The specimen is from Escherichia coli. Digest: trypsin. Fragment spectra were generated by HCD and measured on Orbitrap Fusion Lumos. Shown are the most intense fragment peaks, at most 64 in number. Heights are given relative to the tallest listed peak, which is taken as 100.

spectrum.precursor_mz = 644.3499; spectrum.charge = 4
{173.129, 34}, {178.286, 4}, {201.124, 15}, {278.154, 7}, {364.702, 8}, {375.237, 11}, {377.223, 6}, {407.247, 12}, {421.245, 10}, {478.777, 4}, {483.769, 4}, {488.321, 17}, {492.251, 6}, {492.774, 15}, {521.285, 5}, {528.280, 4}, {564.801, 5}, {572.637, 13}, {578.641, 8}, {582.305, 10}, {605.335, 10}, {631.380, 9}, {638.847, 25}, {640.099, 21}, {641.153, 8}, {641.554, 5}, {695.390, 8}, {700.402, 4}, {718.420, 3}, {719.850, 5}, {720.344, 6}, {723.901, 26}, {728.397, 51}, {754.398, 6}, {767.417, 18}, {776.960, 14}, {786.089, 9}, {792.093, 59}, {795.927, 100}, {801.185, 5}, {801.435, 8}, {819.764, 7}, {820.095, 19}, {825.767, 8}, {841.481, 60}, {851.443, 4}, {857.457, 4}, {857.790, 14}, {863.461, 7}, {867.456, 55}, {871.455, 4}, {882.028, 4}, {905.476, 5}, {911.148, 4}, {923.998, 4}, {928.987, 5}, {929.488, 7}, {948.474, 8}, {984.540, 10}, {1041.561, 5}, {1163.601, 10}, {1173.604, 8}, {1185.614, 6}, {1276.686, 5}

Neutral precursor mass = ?
Neutral mass = 4 × (m/z − 1.00728) = 2573.370 Da.

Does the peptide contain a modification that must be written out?
Yes, specifically methylation on E8.

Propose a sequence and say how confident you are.
SLLREEIE(+14.02)GSGILSKDDIIDVMK (prob. 90%)

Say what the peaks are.
173.129 a2
201.124 b2
278.154 y2
364.702 b6^2+
377.223 y3
421.245 b7^2+
483.769 b8-H2O^2+
492.251 y4
492.774 b8^2+
521.285 b9^2+
528.280 int(LREE)
564.801 b10^2+
578.641 y16^3+
582.305 y10^2+
605.335 y5
638.847 y11^2+
640.099 precursor-NH3^4+
695.390 y12^2+
700.402 a6
718.420 y6
723.901 y13^2+
728.397 b6
754.398 y20^3+
767.417 y14^2+
792.093 y21^3+
795.927 y15^2+
841.481 b7
867.456 y16^2+
923.998 y17^2+
928.987 b17^2+
929.488 b17^2+ M+1
948.474 y8
984.540 b8
1041.561 b9
1163.601 y10
1185.614 b11
1276.686 y11

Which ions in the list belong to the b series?
b2, b6, b7, b8, b9, b10, b11 and b17.

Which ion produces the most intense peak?
m/z 795.927, ion y15^2+, the last 15 residues (GSGILSKDDIIDVMK), charge 2+.

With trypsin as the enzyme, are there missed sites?
2; cleavage was missed after R4 and K15.